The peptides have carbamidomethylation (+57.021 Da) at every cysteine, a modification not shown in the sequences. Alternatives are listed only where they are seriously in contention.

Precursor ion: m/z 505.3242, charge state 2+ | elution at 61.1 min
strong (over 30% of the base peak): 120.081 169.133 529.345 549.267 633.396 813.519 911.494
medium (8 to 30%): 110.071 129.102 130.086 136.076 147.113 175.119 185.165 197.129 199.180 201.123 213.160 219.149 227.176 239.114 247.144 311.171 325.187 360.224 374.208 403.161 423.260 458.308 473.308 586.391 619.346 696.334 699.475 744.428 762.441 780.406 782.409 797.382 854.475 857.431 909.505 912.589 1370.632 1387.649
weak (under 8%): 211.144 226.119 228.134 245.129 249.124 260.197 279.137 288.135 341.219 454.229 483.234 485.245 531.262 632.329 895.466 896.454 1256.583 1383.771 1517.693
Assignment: PVNILLGGVK
Probability: 99%
Modifications: none
Backbone bonds with an ion: 7 of 9
Measured neutral mass: 1008.634 Da
Cleavage: one end was not made by the enzyme
Order taken from the database: G7-V9
Explained peaks: 129.102 y1-H2O, 130.086 y1-NH3, 147.113 y1, 169.133 a2, 197.129 b2, 228.134 internal LGG, 311.171 b3, 341.219 internal NIL, 360.224 y4, 473.308 y5, 586.391 y6, 633.396 b6-NH3, 699.475 y7, 813.519 y8, 912.589 y9

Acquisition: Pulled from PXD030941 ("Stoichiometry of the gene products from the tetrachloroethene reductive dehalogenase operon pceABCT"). Cell-free extracts and soluble and membrane fractions from cultures grown on H2 with tetrachloroethene were analysed by discovery shotgun proteomics. These runs guided peptide selection for a targeted, heavy-peptide quantification. The sample was digested using trypsin. Instrument | Orbitrap Exploris 480.